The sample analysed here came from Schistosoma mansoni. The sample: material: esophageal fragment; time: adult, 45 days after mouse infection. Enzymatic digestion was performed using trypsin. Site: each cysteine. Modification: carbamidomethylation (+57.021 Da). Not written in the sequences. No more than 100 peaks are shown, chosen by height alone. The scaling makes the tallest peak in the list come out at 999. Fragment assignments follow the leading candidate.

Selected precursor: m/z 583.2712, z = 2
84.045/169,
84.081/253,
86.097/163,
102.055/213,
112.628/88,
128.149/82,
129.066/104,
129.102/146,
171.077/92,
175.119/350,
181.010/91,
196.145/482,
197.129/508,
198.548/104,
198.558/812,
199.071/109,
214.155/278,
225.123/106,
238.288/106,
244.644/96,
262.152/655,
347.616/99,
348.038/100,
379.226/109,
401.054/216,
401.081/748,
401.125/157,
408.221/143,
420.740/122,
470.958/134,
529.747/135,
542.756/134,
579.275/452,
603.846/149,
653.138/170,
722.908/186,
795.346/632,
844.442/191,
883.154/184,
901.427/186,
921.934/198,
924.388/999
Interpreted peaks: 175.119 (y1 +R) | 262.152 (y2 +S) | 579.275 (y5 +TTD) | 795.346 (y7 +SE) | 924.388 (y8 +E) | 225.123 (b2-17) | 214.155 (a2) | 84.045 (imm. E-18) | 86.097 (imm. L/I) | 102.055 (imm. E)
Peptide: QIESETTDSR, 99%
Elemental formula: C45H76N14O22
Calculated mass: 1164.5259 Da
Precursor error: +1.7 ppm
Explained intensity: 38%
Backbone bonds with an ion: 5 of 9
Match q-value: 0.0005
Observed mass: 1164.528 Da